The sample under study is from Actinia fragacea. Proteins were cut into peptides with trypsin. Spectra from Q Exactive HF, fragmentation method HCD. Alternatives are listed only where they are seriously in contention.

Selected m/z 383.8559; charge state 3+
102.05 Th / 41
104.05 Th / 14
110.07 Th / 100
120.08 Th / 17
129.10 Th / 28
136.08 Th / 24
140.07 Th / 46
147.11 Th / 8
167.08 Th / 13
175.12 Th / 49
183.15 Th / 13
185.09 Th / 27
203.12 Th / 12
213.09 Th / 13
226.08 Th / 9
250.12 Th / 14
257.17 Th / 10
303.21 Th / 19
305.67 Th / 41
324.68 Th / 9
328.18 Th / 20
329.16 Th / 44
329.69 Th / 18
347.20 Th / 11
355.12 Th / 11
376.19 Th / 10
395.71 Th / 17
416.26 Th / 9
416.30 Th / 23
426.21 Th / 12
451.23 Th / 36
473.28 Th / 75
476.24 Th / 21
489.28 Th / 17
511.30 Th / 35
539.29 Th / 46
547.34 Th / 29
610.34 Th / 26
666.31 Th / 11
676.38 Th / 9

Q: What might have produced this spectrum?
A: ETENEMLKR
Match probability: 0.99
Alternative assignments: none

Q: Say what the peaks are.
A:
  175.12 y1
  303.21 y2
  416.30 y3
  547.34 y4
  676.38 y5
  395.71 y6(2+)
  329.69 y5-18(2+)
  451.23 y7-18(2+)
  213.09 b2-18
  102.05 a1
  104.05 imm(M)

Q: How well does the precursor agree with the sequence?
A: The computed m/z is 383.8571; the error is therefore -3.2 ppm.

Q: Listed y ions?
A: y1, y2, y3, y4, y5 and y6.